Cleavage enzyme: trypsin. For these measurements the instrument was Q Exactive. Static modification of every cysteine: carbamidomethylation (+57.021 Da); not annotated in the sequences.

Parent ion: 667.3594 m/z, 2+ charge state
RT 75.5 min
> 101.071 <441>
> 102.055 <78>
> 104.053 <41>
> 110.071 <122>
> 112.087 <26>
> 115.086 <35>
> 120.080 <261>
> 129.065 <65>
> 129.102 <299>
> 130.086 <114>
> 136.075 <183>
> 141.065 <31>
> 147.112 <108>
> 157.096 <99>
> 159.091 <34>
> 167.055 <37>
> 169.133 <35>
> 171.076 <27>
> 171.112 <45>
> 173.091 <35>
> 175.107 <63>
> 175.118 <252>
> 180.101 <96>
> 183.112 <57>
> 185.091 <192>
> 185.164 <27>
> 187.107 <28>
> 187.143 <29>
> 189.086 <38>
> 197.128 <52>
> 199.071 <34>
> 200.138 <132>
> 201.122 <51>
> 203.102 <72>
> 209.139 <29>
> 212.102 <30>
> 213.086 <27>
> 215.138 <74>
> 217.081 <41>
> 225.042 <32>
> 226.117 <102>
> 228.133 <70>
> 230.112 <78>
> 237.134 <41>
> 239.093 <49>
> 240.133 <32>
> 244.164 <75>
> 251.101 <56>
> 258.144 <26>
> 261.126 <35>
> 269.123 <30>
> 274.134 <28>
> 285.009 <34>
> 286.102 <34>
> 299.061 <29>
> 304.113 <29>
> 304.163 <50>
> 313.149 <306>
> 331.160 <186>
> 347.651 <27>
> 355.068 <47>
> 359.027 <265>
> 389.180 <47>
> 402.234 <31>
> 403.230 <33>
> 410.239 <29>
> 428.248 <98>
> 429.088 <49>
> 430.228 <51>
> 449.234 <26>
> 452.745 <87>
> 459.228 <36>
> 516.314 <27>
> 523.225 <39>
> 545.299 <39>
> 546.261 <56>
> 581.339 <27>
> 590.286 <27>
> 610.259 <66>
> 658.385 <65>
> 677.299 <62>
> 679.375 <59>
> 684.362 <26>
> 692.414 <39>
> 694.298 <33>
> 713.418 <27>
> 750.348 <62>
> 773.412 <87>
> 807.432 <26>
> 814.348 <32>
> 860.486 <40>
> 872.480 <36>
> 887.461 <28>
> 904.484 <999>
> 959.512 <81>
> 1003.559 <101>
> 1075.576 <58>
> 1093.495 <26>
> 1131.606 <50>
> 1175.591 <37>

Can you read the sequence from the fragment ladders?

The precursor, m/z 667.3594 with charge state 2+, has neutral mass 1332.704 Da.

y-ion series, C-terminus onward, starting at 19.018 (water plus a proton):
y1 175.118: +156.100 = R
y3 403.230: +228.112 = a gap that could be D + L/I, or E + V, or M + P
y4 516.314: +113.084 = L/I
y5 679.375: +163.061 = Y
y6 807.432: +128.057 = Q
y7 904.484: +97.052 = P
y8 1003.559: +99.075 = V
y9 1131.606: +128.047 = Q
MH+ exceeds the last y ion by 202.11, corresponding to possibly T + T

b series read N-terminus first; origin at a proton (1.007):
b2 203.102: +202.095 = a gap that could be A + M, or T + T
b3 331.160: +128.058 = Q
b4 430.228: +99.068 = V

Partial sequence: (202.095 Da)QVPQYL(228.112 Da)R. I and L are not distinguished.

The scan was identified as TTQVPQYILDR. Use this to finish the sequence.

The gap of 202.095 is TT, calculated 202.095.
The gap of 228.112 is LD, calculated 228.111.
Calculated mass 1332.704 Da; observed 1332.704 Da.

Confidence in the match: confident, 99%
Annotated peaks:
| m/z | ion |
|---|---|
| 904.484 | y7 |
| 101.071 | imm. Q |
| 313.149 | b3-H2O |
| 175.118 | y1 |
| 185.091 | b2-H2O |
| 331.160 | b3 |
| 136.075 | imm. Y |
| 1003.559 | y8 |
| 452.745 | y7 2+ |
| 203.102 | b2 |
| 175.107 | a2 |
| 679.375 | y5 |
| 430.228 | b4 |
| 1131.606 | y9 |
| 389.180 | internal PQY |
| 403.230 | y3 |
| 402.234 | a4 |
| 887.461 | y7-NH3 |
| 516.314 | y4 |
| 112.087 | imm. R-NH3 |
| 807.432 | y6 |